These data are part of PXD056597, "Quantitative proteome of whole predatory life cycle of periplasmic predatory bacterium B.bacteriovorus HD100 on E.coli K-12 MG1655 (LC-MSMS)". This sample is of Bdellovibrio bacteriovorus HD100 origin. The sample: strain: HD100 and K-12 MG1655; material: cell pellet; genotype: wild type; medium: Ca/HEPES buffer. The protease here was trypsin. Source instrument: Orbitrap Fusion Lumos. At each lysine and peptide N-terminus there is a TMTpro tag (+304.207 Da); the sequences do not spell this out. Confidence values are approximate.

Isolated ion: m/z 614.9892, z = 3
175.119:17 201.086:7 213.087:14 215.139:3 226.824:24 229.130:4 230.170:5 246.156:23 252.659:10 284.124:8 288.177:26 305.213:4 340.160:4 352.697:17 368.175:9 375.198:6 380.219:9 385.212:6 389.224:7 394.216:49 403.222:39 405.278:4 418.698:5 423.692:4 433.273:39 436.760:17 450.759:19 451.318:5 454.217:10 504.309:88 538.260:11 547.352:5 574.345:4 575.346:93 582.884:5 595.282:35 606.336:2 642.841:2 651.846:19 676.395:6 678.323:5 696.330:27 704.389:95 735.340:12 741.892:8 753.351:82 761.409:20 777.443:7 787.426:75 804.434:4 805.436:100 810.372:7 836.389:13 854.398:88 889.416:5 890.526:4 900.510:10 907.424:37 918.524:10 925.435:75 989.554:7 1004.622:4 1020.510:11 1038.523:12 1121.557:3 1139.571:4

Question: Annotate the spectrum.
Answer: 175.119 y1 +R | 246.156 y2 +A | 375.198 y3 +E | 538.260 y4 +Y | 595.282 y5 +G | 696.330 y6 +T | 753.351 y7 +G | 854.398 y8 +T | 925.435 y9 +A | 1038.523 y10 +L | 1139.571 y11 +T | 433.273 b1 +Q | 504.309 b2 +A | 575.346 b3 +A | 704.389 b4 +E | 805.436 b5 +T | 918.524 b6 +L | 989.554 b7 +A | 229.130 y2-NH3 | 678.323 y6-H2O | 735.340 y7-H2O | 368.175 y7-H2O++ | 836.389 y8-H2O | 418.698 y8-H2O++ | 907.424 y9-H2O | 454.217 y9-H2O++ | 1020.510 y10-H2O | 1121.557 y11-H2O | 787.426 b5-H2O | 900.510 b6-H2O | 405.278 a1 | 547.352 a3 | 676.395 a4 | 777.443 a5 | 890.526 a6 | 201.086 int. AE | 215.139 int. TL | 305.213 whole tag

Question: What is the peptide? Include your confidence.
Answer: QAAETLATGTGYEAR
P(correct): 0.99

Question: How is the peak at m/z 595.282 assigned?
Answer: m/z 595.282 represents y5, namely the last 5 residues (GYEAR), charge 1+.

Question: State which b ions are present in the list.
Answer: b1, b2, b3, b4, b5, b6 and b7.

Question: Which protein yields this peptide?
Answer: Putative carboxypeptidase (ycjI, Q6MHV8), residues 163 to 177.

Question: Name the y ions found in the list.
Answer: y1, y2, y3, y4, y5, y6, y7, y8, y9, y10 and y11.